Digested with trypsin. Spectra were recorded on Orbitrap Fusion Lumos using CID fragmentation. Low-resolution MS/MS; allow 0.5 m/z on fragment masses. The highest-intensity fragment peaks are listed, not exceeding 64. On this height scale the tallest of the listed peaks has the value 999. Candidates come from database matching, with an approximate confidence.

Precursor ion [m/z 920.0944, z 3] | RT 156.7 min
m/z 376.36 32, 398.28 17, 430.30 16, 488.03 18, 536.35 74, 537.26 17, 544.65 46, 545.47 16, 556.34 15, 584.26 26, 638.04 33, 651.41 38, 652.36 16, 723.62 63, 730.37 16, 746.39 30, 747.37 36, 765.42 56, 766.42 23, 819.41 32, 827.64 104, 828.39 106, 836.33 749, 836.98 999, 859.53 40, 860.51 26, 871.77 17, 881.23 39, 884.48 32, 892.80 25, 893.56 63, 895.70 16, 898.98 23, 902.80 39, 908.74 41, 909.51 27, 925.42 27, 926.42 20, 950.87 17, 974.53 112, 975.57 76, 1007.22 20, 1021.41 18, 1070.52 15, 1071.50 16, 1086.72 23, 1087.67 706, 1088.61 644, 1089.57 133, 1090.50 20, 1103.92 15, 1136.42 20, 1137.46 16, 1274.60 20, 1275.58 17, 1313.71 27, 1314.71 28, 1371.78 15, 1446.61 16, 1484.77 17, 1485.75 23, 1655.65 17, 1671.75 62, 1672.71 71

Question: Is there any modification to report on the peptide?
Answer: Yes, it carries a TMT 6/10/11-plex tag on the N-terminus, carbamidomethylation on C2, carbamidomethylation on C14, carbamidomethylation on C17 and a TMT 6/10/11-plex tag on K18.

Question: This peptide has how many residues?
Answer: 18 amino acid residues.

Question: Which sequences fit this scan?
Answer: [+229.1629]-EC[+57.0215]LNIDIPEGNWYC[+57.0215]NDC[+57.0215]K[+229.1629], very high

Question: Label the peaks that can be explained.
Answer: 836.33 = y11^2 or b12^2, 1087.67 = b7, 974.53 = b6, 827.64 = y11-H2O^2 or b12-NH3^2, 975.57 = b6 iso1, 536.35 = y2, 1672.71 = y11 iso1, 723.62 = y9^2, 1671.75 = y11, 765.42 = y4, 908.74 = b13-H2O^2, 859.53 = b5, 651.41 = y3, 747.37 = y4-H2O, 638.04 = y7^2, 376.36 = y1, 746.39 = b4, 1313.71 = b9, 925.42 = y5, 860.51 = b5 iso1, 766.42 = y4 iso1, 1274.60 = y7, 1007.22 = y14^2, 926.42 = y5 iso1, 1484.77 = b11, 537.26 = y2 iso1, 1275.58 = y7 iso1, 652.36 = y3 iso1